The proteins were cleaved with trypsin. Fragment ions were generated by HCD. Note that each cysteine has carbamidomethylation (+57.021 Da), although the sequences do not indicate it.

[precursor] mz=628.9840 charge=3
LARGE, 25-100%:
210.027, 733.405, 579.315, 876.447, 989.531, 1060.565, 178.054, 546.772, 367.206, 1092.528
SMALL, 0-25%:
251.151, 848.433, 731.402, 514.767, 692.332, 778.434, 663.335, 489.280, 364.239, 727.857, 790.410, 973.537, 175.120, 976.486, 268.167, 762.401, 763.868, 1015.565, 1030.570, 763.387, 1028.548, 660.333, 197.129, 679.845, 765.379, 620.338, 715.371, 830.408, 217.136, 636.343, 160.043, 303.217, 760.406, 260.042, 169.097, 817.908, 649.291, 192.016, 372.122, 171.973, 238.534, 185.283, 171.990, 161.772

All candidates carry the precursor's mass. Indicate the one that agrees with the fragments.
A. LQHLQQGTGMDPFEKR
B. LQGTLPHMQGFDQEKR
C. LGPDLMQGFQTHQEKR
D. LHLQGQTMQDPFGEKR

D, i.e. LHLQGQTMQDPFGEKR.

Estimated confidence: 99%
What each peak is: {"175.120": "y1", "251.151": "b2", "303.217": "y2", "364.239": "b3", "367.206": "y6^2", "489.280": "y4", "636.343": "y5", "733.405": "y6", "760.406": "b7-H2O", "778.434": "b7", "817.908": "y14^2", "830.408": "y7-H2O", "848.433": "y7", "976.486": "y8"}